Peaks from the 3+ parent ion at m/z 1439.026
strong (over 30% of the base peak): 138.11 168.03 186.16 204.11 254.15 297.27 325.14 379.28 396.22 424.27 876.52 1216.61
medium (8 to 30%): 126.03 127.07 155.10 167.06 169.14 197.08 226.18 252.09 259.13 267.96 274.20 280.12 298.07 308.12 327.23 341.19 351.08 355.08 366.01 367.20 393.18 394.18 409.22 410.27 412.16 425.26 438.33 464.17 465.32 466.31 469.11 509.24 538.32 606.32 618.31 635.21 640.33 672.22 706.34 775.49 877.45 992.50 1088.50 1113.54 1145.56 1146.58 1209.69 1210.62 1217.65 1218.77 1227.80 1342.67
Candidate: unassigned
Neutral mass: 4314.056 Da

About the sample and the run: Sample origin: Mus musculus. Measured on Orbitrap Fusion Lumos. Fragment masses are of low resolution, good to about 0.5 m/z.